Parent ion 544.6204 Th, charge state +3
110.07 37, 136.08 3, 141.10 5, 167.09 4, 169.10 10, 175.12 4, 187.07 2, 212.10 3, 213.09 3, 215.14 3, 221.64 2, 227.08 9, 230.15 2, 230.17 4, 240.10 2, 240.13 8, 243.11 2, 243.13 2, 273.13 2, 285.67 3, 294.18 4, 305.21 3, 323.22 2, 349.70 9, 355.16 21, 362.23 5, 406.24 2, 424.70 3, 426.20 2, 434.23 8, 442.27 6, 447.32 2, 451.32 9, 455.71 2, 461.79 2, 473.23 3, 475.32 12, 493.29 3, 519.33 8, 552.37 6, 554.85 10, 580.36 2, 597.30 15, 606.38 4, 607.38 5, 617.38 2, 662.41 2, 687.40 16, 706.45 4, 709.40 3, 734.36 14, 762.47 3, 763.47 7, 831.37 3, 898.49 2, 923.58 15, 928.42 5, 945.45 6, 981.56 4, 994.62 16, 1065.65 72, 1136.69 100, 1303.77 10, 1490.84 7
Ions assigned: 110.07 -> imm. H, 136.08 -> imm. Y, 175.12 -> y(1), 305.21 -> intact tag, 362.23 -> b(1), 424.70 -> y(7)(2+), 434.23 -> y(4), 447.32 -> a(2), 473.23 -> y(8)(2+), 475.32 -> b(2), 597.30 -> y(5), 687.40 -> b(4), 734.36 -> y(6), 831.37 -> y(7)-17, 898.49 -> b(6), 928.42 -> y(8)-17, 945.45 -> y(8)
Peptide call: (+304.21)-GLPDPNHYSTAR (99%)
PTMs: a TMTpro tag on the N-terminus; Elemental formula: C65[13C]7H111N19[15N]2O22; Calculated monoisotopic mass: 1630.8388 Da; Mass error: +0.3 ppm; Explained intensity: 25%; Precursor neutral mass: 1630.839 Da; Residues whose order the peaks leave open: P3-D4, S9-A11

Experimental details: Protein digestion was performed with trypsin. Mass spectrometer: Orbitrap Exploris 480. Processing: isotope clusters collapsed and converted to charge 1; other peaks left as measured.